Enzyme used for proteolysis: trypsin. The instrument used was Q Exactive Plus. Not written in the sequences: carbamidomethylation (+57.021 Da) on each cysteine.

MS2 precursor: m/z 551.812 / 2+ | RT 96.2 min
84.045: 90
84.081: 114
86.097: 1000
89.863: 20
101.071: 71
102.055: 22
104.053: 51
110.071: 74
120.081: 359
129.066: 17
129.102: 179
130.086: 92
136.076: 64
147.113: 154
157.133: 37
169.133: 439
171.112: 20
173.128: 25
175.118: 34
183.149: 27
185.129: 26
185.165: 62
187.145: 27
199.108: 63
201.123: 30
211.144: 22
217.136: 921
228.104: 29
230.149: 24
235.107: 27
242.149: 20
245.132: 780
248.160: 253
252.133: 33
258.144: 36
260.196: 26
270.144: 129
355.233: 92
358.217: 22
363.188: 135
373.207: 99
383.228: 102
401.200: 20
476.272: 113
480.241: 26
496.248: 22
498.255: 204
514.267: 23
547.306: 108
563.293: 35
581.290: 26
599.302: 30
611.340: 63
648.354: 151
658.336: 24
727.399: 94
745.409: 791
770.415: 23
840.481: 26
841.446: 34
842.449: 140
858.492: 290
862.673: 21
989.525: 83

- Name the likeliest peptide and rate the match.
  IMLPTAIDTK (99%)

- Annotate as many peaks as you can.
  imm K-NH3 (84.081) | imm L/I (86.097) | imm M (104.053) | y1-H2O (129.102) | y1-NH3 (130.086) | y1 (147.113) | internal-AI-CO (157.133) | internal-PT-CO (171.112) | internal-LP-CO (183.149) | internal-AI (185.129) | internal-PT (199.108) | internal-LP (211.144) | a2 (217.136) | y2-H2O (230.149) | b2 (245.132) | y2 (248.160) | internal-PTA-H2O (252.133) | internal-PTA (270.144) | b3 (358.217) | y3 (363.188) | y7++ (373.207) | internal-LPTA (383.228) | internal-TAID (401.200) | y4 (476.272) | internal-PTAID (498.255) | y5 (547.306) | internal-PTAIDT (599.302) | y6 (648.354) | y7-H2O (727.399) | y7 (745.409) | y8-H2O (840.481) | y8 (858.492) | y9 (989.525)